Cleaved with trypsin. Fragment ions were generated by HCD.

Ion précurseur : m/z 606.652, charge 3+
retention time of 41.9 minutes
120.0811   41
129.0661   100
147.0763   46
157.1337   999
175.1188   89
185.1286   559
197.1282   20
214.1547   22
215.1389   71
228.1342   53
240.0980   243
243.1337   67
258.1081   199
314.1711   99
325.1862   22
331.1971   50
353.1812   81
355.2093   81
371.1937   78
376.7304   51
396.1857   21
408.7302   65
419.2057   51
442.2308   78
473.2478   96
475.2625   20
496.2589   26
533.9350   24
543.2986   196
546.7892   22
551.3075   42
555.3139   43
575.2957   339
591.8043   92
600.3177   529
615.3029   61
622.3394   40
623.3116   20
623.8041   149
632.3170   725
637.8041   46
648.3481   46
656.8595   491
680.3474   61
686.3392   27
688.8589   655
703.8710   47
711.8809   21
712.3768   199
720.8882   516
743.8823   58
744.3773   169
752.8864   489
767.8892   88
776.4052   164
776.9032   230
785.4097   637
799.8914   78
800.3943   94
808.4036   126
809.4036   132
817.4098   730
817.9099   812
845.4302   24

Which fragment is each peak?
immonium F = 120.0811; AG internal = 129.0661; a2 = 157.1337; y1 = 175.1188; b2 = 185.1286; LE-CO internal = 215.1389; LN internal = 228.1342; EQ-H2O internal = 240.0980; LE internal = 243.1337; EQ internal = 258.1081; b3 = 314.1711; LEQ-H2O internal = 353.1812; y3-CH4SO = 355.2093; LEQ internal = 371.1937; y7-CH4SO^2 = 376.7304; y7^2 = 408.7302; y3 = 419.2057; b4 = 442.2308; y8^2 = 473.2478; y10-CH4SO^2 = 543.2986; y9^2 = 546.7892; b5 = 555.3139; y10^2 = 575.2957; y11-CH4SO^2 = 600.3177; y5-NH3 = 615.3029; y11-H2O^2 = 623.3116; y11-NH3^2 = 623.8041; y11^2 = 632.3170; y12-CH4SO^2 = 656.8595; y12-NH3^2 = 680.3474; y6-NH3 = 686.3392; y12^2 = 688.8589; y13-CH4SO^2 = 720.8882; y13-H2O^2 = 743.8823; y13-NH3^2 = 744.3773; y13^2 = 752.8864; y14-CH4SO^2 = 785.4097; y14-H2O^2 = 808.4036; y14^2 = 817.4098; y14^2 M+1 = 817.9099

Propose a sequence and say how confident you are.
ALEQLNGFELAGRPM[Oxidation]R
Estimated probability: 0.99

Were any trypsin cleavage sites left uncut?
Missed cleavages: none.